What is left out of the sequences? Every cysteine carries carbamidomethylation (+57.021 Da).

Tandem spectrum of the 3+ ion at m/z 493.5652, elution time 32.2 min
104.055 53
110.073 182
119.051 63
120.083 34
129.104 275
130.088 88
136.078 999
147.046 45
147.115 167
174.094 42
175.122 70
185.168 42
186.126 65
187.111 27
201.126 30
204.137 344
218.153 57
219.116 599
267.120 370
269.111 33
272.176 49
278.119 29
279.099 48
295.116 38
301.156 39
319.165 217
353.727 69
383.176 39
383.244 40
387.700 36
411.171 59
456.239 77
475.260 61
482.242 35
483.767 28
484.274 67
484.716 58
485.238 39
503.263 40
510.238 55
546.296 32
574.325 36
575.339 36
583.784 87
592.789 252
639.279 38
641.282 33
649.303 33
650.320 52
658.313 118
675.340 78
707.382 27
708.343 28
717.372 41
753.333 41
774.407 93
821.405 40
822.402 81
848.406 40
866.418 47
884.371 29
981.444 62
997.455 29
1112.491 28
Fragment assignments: y1 at 147.115, y2 at 204.137, y3 at 319.165, y5 at 546.296, y6 at 675.340, y7 at 774.407, y8(2+) at 456.239, y11(2+) at 592.789, y12(2+) at 658.313, b2 at 295.116, y1-18 at 129.104, y1-17 at 130.088, y2-18 at 186.126, y2-17 at 187.111, y3-18 at 301.156, y11-18(2+) at 583.784, y12-18(2+) at 649.303, a2 at 267.120, internal GTDH at 411.171, immonium M at 104.055, immonium H at 110.073, immonium Y at 136.078
Top candidate: YMGTDHVENIDGK
Assignment confidence: 0.99
PTMs: none | Mass error: +15.6 ppm | Matched intensity: 61% | Bonds covered: 9 of 12 | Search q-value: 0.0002 | Protein's organism: Brochothrix thermosphacta | Neutral mass: 1477.674 Da | Order not fixed by the main ion series: G3-D5, N9-I10

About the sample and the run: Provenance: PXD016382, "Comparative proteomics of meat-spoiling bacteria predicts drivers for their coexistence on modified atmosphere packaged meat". Sample details: material: bacterial cells; medium: meat simulation medium; time: exponential growth phase. Peptides were produced with trypsin as the protease. Peptides were fragmented with HCD and the spectra were recorded on Q Exactive HF-X.